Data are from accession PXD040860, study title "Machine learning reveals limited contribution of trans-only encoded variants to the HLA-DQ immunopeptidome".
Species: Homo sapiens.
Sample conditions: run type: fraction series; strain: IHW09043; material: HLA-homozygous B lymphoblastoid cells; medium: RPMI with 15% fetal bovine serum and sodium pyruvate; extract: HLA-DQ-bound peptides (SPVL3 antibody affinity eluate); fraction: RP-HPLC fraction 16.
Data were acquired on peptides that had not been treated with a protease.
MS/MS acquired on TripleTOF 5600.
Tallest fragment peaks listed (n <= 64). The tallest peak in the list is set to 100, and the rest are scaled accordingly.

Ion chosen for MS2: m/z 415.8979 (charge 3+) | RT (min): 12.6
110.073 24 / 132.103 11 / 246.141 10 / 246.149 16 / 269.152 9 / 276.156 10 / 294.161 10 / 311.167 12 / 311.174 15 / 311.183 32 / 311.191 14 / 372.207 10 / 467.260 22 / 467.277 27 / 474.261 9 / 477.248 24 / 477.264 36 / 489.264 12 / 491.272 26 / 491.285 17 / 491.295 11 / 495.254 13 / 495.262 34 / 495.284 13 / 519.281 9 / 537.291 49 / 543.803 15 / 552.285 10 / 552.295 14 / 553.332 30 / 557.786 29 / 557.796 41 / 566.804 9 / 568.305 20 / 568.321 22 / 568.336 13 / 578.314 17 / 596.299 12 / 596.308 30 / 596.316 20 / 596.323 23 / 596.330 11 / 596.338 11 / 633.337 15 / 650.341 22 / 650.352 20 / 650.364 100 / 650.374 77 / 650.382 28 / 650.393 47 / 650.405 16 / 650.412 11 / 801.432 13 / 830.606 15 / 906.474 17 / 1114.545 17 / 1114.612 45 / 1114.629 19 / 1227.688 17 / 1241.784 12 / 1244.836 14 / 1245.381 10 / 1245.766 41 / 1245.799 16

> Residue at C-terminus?
Leucine or isoleucine, symbol L/I.

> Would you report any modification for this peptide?
None to report.

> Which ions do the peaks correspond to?
y1+: 132.10
y2+: 269.15
y5+: 553.33
y6+: 650.37
b3+: 311.18
b5+: 495.26
b6+: 596.32
b9+: 906.47
b10++: 489.26
b11+: 1114.61
b11++: 557.80
y6-NH3+: 633.34
y10-H2O++: 537.29
b3-NH3+: 294.16
b5-H2O+: 477.26
b6-H2O+: 578.31
a5+: 467.28
a6+: 568.32
internal-PGRAH: 519.28
imm. H: 110.07

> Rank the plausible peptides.
1. GPRPSTPGRAHL, probability 0.99